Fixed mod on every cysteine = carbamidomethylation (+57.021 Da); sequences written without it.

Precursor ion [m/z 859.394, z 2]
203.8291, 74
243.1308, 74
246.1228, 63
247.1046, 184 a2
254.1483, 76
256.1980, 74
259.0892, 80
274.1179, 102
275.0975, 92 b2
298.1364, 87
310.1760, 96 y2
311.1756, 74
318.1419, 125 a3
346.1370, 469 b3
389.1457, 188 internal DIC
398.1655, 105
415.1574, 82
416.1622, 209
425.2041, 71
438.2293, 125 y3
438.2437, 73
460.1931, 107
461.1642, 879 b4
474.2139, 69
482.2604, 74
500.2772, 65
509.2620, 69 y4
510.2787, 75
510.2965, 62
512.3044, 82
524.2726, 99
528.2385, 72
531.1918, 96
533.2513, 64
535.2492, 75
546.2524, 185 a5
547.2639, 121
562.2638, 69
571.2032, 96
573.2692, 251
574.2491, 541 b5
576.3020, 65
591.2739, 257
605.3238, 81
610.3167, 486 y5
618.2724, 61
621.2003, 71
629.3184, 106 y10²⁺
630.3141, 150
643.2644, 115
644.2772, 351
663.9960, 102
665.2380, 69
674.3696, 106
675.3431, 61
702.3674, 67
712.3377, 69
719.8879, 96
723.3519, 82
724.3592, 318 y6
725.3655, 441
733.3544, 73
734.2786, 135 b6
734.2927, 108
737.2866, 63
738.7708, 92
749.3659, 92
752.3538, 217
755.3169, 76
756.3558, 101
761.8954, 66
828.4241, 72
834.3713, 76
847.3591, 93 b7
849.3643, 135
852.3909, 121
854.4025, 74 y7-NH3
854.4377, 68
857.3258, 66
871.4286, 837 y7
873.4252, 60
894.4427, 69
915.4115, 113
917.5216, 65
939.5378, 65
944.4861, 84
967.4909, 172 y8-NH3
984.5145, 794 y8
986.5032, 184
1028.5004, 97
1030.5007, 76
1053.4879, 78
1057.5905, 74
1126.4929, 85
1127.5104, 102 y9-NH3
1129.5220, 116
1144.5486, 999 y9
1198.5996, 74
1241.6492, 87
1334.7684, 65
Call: [Gln->pyro-Glu]-QYADICLFNTAQYK (99%)
Molecular formula: C78H112N18O24S; Calculated monoisotopic mass: 1716.7818 Da; Matched intensity: 48%; Backbone bonds with an ion: 11 of 13; From protein: Beta-arrestin-1 (Arrb1, Q8BWG8); Taxon: Mus musculus; Precursor neutral mass: 1716.773 Da; Residues the ladder does not order: Q1-Y2, Y13-K14

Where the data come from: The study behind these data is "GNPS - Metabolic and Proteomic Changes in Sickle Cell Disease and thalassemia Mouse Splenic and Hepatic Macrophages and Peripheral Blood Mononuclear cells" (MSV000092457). Sample origin: Mus musculus. Experimental condition: material: spleen macrophages; health: beta-thalassemia; genotype: Hbbth3/+ (heterozygous beta1/beta2 globin deletion). Digestion protease: trypsin. Measured on timsTOF Pro 2.